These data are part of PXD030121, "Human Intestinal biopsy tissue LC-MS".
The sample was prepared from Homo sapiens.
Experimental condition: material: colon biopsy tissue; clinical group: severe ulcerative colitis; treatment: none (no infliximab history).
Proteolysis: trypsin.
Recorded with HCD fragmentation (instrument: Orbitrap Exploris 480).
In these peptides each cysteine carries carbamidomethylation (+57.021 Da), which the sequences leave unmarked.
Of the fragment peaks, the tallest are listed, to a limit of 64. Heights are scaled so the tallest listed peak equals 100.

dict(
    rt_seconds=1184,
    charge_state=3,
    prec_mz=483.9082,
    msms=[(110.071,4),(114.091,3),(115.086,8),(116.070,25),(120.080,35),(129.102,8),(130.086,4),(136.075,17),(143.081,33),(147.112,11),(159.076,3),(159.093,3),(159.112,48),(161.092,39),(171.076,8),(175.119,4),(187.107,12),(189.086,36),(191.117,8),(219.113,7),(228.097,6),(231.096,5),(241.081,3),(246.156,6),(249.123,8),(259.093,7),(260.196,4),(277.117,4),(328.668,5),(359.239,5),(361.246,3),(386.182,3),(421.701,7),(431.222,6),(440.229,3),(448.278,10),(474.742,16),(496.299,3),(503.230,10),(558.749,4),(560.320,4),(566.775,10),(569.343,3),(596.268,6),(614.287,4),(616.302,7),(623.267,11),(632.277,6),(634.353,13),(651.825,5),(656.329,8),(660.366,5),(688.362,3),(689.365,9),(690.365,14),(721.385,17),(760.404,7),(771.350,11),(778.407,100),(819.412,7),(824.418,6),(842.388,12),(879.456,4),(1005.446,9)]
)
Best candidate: FAVYDGHAGSQVAK - 99%
Monoisotopic mass: 1448.7048 Da
Mass error: -1.4 ppm
Matched intensity: 27%
Cleavages seen: 8 of 13
Organism: Homo sapiens
Observed mass: 1448.703 Da
Cleavage: one end was not made by the enzyme
Assignments: 159.112 y3^2+ | 120.080 imm(F) | 136.075 imm(Y) | 147.112 y1 | 503.230 b10^2+ | 566.775 y11^2+ | 1005.446 b10 | 191.117 a2 | 129.102 y1-H2O | 219.113 b2 | 616.302 y12^2+ | 596.268 b5 | 660.366 y7 | 651.825 y13^2+ | 110.071 imm(H) | 130.086 y1-NH3 | 558.749 b11-NH3^2+